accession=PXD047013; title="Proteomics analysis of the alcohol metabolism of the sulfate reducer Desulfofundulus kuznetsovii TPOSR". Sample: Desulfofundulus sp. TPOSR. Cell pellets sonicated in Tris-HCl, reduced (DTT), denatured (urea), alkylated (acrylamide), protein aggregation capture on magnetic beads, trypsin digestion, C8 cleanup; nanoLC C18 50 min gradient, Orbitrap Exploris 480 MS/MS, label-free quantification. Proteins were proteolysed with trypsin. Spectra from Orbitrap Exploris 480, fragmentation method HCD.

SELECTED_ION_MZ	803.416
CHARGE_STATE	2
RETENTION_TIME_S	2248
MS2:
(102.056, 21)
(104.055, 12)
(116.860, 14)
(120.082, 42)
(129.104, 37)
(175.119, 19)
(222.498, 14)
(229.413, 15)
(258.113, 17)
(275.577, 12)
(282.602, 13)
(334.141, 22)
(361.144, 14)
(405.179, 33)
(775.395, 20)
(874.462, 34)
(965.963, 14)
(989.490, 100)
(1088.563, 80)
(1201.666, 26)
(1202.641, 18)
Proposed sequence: FGEALVDVQEELTR
Reliability: confident
Competing matches: nothing close
PTMs: none; Theoretical neutral mass: 1604.8046 Da; Matched intensity: 64%; Bonds covered: 7 of 13; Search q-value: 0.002; Observed mass: 1604.817 Da
Labelled peaks:
* 175.119 = y_1
* 775.395 = y_6
* 874.462 = y_7
* 989.490 = y_8
* 1088.563 = y_9
* 334.141 = b_3
* 405.179 = b_4
* 102.056 = immonium E
* 120.082 = immonium F